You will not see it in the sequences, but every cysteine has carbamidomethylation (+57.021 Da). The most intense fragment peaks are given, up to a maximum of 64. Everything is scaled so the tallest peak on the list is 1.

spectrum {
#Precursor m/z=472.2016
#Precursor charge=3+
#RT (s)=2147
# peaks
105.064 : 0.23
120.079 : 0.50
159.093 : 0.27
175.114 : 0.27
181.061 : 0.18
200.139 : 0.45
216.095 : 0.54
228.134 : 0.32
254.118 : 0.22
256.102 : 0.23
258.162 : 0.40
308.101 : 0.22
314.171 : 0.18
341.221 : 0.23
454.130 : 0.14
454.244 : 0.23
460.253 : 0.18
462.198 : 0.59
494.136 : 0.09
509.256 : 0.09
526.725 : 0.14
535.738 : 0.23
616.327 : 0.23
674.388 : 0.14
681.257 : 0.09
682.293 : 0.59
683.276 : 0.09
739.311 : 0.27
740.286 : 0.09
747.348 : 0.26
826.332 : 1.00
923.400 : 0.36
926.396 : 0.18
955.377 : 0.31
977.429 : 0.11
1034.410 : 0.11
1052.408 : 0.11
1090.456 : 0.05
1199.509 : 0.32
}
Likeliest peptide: unidentified
Observed mass: 1413.583 Da

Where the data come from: Phosphopeptide analysis by LC-MS/MS on a TripleTOF 5600; identification with Mascot and label-free quantification with Skyline. Sample conditions: organism: Physcomitrella patens. The protein sample was treated with trypsin for digestion. MS used: TripleTOF 5600.